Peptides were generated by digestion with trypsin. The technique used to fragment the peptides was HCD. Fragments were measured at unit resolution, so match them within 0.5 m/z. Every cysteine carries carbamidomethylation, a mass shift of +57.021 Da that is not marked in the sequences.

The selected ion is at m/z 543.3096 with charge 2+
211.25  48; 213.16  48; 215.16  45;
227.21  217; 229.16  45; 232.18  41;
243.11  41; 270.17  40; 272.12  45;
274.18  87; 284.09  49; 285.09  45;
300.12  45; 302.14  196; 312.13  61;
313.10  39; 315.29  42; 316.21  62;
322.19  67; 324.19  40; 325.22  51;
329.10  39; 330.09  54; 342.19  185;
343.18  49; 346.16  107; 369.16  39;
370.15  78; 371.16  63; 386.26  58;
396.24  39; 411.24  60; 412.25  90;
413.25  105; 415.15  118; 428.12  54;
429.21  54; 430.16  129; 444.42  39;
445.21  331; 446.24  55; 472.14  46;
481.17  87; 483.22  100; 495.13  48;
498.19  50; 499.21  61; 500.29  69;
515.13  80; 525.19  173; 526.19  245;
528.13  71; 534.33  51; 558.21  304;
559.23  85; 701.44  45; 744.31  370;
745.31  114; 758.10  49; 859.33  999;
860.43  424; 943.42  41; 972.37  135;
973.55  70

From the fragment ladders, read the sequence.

For the precursor at m/z 543.3096 in charge state 2+, the neutral mass is 1084.605 Da.

y-ion series, C-terminus onward, starting at 19.018 (water plus a proton):
y2 232.18: +213.16 = a gap that may be G + R, or N + V (this step gives no order)
y3 346.16: +113.98 = N
y4 445.21: +99.05 = V
y5 558.21: +113.00 = L/I
y6 744.31: +186.10 = W
y7 859.33: +115.02 = D
y8 972.37: +113.04 = L/I
Delta (MH+ - last y): 113.24 = L/I

b ladder as read from the N-terminus, with a proton (1.007) as the base:
b2 227.21: +226.20 = a gap that may be E + P, or L/I + L/I (this step gives no order)
b3 342.19: +114.98 = D
b4 528.13: +185.94 = W

Putting the steps together: LLDWLVN[213.16 Da]. This is not a full sequence. Leu and Ile weigh the same, so both are written L.

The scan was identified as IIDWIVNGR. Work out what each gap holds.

213.16: GR, 213.123 by calculation
The whole peptide comes to 1084.603 Da, against 1084.605 measured.

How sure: 99%
Assignments: 227.21 b2; 232.18 y2; 324.19 b3-H2O; 329.10 y3-NH3; 342.19 b3; 346.16 y3; 428.12 y4-NH3; 430.16 y7^2; 445.21 y4; 446.24 y4 iso1; 528.13 b4; 558.21 y5; 559.23 y5 iso1; 744.31 y6; 745.31 y6 iso1; 859.33 y7; 860.43 y7 iso1; 972.37 y8; 973.55 y8 iso1